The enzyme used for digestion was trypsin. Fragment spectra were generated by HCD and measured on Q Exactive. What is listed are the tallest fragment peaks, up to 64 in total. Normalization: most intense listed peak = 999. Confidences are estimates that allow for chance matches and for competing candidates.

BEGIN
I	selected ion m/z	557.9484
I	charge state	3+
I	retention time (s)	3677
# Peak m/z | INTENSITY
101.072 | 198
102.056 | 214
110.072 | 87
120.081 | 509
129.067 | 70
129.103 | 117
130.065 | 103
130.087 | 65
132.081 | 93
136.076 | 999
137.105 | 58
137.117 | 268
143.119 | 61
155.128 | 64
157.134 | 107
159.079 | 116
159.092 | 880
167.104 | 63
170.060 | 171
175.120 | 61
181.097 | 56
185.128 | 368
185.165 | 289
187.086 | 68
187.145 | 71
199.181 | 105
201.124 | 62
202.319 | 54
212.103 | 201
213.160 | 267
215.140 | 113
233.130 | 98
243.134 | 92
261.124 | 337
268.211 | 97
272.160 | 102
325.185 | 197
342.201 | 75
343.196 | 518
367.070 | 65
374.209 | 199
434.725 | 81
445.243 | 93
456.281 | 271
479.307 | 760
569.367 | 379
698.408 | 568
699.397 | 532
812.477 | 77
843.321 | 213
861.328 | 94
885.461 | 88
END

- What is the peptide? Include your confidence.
  1) GAGTDEGC[Carbamidomethyl]LIEILASR[Label:13C(6)15N(4)] | 99%

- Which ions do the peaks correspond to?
  101.072 a2
102.056 E immonium
129.067 b2
185.128 y1
272.160 y2
325.185 y3-H2O
343.196 y3
456.281 y4
569.367 y5
698.408 y6
843.321 b9-H2O